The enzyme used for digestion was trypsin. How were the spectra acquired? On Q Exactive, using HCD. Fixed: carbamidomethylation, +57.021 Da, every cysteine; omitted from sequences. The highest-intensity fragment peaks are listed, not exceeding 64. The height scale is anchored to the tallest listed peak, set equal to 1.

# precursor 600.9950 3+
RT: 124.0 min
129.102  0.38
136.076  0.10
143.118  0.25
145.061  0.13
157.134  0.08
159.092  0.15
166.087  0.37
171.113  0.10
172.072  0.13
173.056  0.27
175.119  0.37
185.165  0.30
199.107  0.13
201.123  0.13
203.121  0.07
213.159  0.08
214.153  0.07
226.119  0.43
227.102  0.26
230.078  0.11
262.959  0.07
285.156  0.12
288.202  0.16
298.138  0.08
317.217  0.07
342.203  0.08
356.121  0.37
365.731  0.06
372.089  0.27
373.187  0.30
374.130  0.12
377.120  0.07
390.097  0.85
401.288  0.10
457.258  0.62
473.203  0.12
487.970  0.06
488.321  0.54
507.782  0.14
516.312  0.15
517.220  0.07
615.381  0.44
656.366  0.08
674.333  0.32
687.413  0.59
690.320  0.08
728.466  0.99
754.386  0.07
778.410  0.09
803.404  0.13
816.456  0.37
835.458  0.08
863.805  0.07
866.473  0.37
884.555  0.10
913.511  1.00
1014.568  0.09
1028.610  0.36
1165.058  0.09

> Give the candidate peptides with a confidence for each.
1. LGMPQFLTPEAQSLLR | 99%

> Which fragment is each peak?
175.119 is y1 +R, 288.202 is y2 +L, 401.288 is y3 +L, 488.321 is y4 +S, 687.413 is y6 +AQ, 816.456 is y7 +E, 913.511 is y8 +P, 457.258 is y8++, 1014.568 is y9 +T, 507.782 is y9++, 171.113 is b2 +LG, 674.333 is b6, 143.118 is a2, 298.138 is int PEA, 373.187 is int PQF

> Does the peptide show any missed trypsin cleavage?
No site was missed.